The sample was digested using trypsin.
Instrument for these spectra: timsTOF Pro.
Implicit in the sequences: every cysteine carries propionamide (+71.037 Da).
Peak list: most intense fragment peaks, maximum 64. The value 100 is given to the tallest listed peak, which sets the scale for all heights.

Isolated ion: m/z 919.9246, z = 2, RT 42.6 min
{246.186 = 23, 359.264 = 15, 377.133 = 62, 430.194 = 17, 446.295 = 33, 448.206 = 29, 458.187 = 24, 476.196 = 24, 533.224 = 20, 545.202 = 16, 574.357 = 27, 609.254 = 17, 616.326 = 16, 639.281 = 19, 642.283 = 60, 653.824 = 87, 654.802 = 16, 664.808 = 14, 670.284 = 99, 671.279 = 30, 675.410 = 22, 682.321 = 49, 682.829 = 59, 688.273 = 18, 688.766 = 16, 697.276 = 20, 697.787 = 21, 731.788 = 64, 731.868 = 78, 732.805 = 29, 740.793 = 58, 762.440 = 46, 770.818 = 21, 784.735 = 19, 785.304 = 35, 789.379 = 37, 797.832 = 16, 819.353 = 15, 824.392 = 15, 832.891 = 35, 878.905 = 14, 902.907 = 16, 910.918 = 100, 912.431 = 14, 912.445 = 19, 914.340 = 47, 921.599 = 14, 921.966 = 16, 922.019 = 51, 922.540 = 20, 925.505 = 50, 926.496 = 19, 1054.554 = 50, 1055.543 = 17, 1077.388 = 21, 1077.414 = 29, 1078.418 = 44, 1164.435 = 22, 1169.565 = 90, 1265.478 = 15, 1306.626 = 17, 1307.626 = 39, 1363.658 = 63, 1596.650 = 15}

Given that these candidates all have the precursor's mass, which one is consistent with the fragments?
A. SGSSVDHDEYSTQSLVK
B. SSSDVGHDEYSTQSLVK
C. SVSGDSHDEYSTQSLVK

Choice B (SSSDVGHDEYSTQSLVK).

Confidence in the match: very high, 99%
Assignments:
246.186 → y2
359.264 → y3
377.133 → b4
446.295 → y4
448.206 → a5
458.187 → b5-H2O
476.196 → b5
533.224 → b6
545.202 → int HDEY
574.357 → y5
642.283 → a7
653.824 → y11^2
670.284 → b7
675.410 → y6
682.321 → y12^2
682.829 → y12^2 13C
688.273 → b13-H2O^2
688.766 → b13-NH3^2
697.276 → b13^2
731.788 → b14-H2O^2
731.868 → y13^2
740.793 → b14^2
762.440 → y7
785.304 → b8
789.379 → y14^2
824.392 → y15-NH3^2
832.891 → y15^2
910.918 → prec-H2O^2
914.340 → b9
925.505 → y8
1054.554 → y9
1077.414 → b10
1164.435 → b11
1169.565 → y10
1265.478 → b12
1306.626 → y11
1363.658 → y12